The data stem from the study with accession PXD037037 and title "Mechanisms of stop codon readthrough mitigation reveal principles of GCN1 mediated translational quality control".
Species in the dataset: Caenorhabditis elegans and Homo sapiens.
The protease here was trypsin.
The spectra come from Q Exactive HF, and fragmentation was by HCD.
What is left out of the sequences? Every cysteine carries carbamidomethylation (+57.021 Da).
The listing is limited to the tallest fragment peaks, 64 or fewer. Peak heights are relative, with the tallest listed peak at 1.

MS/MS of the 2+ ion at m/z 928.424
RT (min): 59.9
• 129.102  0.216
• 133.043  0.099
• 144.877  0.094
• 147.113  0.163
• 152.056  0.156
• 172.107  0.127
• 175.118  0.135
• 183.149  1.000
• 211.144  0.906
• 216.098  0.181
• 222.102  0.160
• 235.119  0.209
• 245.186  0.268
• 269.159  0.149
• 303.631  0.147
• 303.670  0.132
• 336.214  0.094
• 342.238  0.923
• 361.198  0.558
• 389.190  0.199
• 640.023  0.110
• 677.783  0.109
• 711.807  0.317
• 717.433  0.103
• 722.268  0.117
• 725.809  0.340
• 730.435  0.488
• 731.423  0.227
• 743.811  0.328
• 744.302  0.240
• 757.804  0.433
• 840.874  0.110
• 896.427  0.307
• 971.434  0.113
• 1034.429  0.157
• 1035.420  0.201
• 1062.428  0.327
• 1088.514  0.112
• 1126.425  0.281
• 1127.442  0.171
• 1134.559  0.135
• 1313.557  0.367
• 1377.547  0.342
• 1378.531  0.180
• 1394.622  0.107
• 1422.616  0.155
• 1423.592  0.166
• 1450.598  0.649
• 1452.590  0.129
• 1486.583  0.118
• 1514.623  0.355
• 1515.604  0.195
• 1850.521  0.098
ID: M[Oxidation]SCGGGRPFCPPGHPLL 0.90
Molecular formula: C79H122N24O22S3
Calculated monoisotopic mass: 1854.8328 Da
Share of listed intensity explained: 39%
Backbone bonds with an ion: 5 of 16
Taxon: Homo sapiens
Order not fixed by the main ion series: M1-R7, P8-C10, P11-G13
Fragment ions: 133.043 (imm(C(cam))); 245.186 (y2); 342.238 (y3); 389.190 (int(PPGH)); 722.268 (b7); 730.435 (y7); 757.804 (b14²⁺); 896.427 (p-CH4SO²⁺); 1062.428 (b10-CH4SO); 1126.425 (b10); 1134.559 (y10); 1313.557 (b13-CH4SO); 1377.547 (b13); 1450.598 (b14-CH4SO); 1514.623 (b14)